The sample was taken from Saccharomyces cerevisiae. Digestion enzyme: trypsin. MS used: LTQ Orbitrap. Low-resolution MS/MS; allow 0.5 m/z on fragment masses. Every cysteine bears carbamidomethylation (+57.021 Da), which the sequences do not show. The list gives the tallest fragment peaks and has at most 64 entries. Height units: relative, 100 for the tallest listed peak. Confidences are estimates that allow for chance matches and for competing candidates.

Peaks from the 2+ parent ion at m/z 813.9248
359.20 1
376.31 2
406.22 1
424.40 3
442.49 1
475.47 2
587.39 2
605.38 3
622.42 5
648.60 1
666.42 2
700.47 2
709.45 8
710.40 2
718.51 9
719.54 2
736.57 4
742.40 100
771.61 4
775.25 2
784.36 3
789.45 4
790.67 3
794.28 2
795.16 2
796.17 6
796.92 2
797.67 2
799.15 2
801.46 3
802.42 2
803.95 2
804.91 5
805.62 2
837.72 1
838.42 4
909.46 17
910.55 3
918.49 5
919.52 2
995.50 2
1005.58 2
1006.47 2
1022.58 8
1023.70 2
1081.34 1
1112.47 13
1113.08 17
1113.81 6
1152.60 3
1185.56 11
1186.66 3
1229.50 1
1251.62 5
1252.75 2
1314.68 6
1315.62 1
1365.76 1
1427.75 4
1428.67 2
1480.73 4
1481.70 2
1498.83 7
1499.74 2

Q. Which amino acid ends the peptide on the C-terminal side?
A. Lysine (K)

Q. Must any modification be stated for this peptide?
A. No, nothing to report.

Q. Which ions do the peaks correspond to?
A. 376.31: y3 +NDK | 475.47: y4 +V | 622.42: y5 +F | 709.45: y6 +S | 838.42: y7 +E | 909.46: y8 +A | 1022.58: y9 +I | 1185.56: y10 +Y | 1314.68: y11 +E | 1427.75: y12 +I | 1498.83: y13 +A | 605.38: b5 | 718.51: b6 +I | 789.45: b7 +A | 918.49: b8 +E | 1005.58: b9 +S | 1152.60: b10 +F | 1251.62: b11 +V | 1365.76: b12 +N | 424.40: b4-H2O | 587.39: b5-H2O | 700.47: b6-H2O | 771.61: b7-H2O | 804.91: parent-H2O 2+ | 710.40: y6 isotope | 719.54: b6 isotope | 910.55: y8 isotope | 919.52: b8 isotope | 1006.47: b9 isotope | 1023.70: y9 isotope | 1186.66: y10 isotope | 1252.75: b11 isotope | 1315.62: y11 isotope | 1428.67: y12 isotope | 1499.74: y13 isotope

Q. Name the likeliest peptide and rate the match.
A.
  KAIEYIAESFVNDK (99%)

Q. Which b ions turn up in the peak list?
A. b5, b6, b7, b8, b9, b10, b11 and b12.